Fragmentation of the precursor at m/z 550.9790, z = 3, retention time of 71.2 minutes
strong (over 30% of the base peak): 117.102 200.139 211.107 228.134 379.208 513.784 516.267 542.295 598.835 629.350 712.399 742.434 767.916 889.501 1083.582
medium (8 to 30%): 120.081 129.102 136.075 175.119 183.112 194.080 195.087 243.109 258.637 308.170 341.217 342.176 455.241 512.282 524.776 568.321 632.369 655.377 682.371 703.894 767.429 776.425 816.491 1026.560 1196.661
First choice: VQNLLGHFLIHGFR (0.99)
Modifications: none; Formula: C78H119N23O17; Monoisotopic mass: 1649.9154 Da; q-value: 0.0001; Measured neutral mass: 1649.915 Da
Annotation:
228.134 → b2
516.267 → y4
200.139 → a2
889.501 → y7
1083.582 → y9
712.399 → y12 2+
742.434 → y6
542.295 → y9 2+
598.835 → y10 2+
629.350 → y5
211.107 → b2-NH3
513.784 → y8 2+
767.916 → y13-NH3 2+
379.208 → y3
120.081 → imm. F
1196.661 → y10
655.377 → y11 2+
195.087 → internal-GH
175.119 → y1
1026.560 → y8
258.637 → y4 2+
342.176 → b3
455.241 → internal-LGHF
243.109 → internal-QN
341.217 → internal-NLL
776.425 → y13 2+
308.170 → internal-LGH

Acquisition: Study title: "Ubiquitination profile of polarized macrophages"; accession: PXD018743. The biological material was derived from Mus musculus. Urea lysis, DTT reduction, iodoacetamide alkylation, trypsin digestion, C18 desalting, K-ε-GG antibody enrichment (PTMScan); nanoLC on 30 cm C18 column, Q Exactive Plus data-dependent top 10, positive mode. Sample details: material: macrophages; treatment: interleukin-4; extract: K-ε-GG ubiquitin remnant peptide enrichment. Proteolysis was carried out with trypsin. Note that fragmentation was by HCD.